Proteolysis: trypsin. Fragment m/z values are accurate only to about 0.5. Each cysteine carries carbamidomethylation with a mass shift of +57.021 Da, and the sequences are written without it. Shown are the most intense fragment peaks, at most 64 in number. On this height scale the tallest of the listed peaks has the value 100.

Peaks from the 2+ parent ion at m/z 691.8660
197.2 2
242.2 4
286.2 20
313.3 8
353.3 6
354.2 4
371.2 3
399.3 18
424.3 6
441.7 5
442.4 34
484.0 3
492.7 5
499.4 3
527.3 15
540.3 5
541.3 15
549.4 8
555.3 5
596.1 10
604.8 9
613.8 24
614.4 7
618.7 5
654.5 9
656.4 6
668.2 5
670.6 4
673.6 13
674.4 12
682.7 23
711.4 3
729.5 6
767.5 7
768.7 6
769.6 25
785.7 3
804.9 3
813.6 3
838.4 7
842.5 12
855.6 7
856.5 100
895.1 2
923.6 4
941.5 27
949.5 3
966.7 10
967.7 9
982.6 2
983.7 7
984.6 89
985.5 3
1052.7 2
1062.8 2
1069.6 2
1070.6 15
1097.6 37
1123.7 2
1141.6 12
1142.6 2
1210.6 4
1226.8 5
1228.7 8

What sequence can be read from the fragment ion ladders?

Since the precursor at m/z 691.8660 has charge 2+, its neutral mass is 1381.717 Da.

y ladder, read from the C-terminal end, beginning with water plus a proton (19.018):
y(n) 242.2: +223.2 = an open gap
y(n) 313.3: +71.1 = A
y(n) 442.4: +129.1 = E
y(n) 541.3: +98.9 = V
y(n) 654.5: +113.2 = L/I
y(n) 769.6: +115.1 = D
y(n) 856.5: +86.9 = S
y(n) 984.6: +128.1 = K/Q
y(n) 1097.6: +113.0 = L/I
y(n) 1226.8: +129.2 = E
Between the last y ion and the whole peptide (MH+): 155.9 = perhaps R, or G + V (order unknown)

Series: b; read from: N-terminus; start: a proton (1.007):
b(n) 286.2: +285.2 = perhaps E + R, or V + W (order unknown)
b(n) 399.3: +113.1 = L/I
b(n) 527.3: +128.0 = K/Q
b(n) 614.4: +87.1 = S
b(n) 729.5: +115.1 = D
b(n) 842.5: +113.0 = L/I
b(n) 941.5: +99.0 = V
b(n) 1070.6: +129.1 = E
b(n) 1141.6: +71.0 = A
b(n) 1228.7: +87.1 = S
Mass difference, last b ion to MH+ minus H2O: 136.0 = an open gap

That gives <gap 155.9>EL(K/Q)SDLVEAS<gap 136.0>; these steps do not settle the rest. Read L as L or I.

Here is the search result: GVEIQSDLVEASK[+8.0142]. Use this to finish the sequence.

- GV: calculated 156.090, observed 155.9
- K[+8.0142]: calculated 136.109, observed 136.0
Whole peptide: calculated 1381.718 Da, measured 1381.717.

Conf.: confident
Explained peaks: 242.2: y2; 286.2: b3; 313.3: y3; 371.2: a4; 399.3: b4; 424.3: y4-H2O; 442.4: y4; 499.4: a5; 527.3: b5; 541.3: y5; 549.4: y10^2+; 613.8: y11^2+; 614.4: b6; 654.5: y6; 682.7: parent-H2O^2+; 711.4: b7-H2O; 729.5: b7; 769.6: y7; 838.4: y8-H2O; 842.5: b8; 856.5: y8; 923.6: b9-H2O; 941.5: b9; 984.6: y9; 985.5: y9 isotope; 1070.6: b10; 1097.6: y10; 1123.7: b11-H2O; 1141.6: b11; 1142.6: b11 isotope; 1210.6: b12-H2O; 1226.8: y11; 1228.7: b12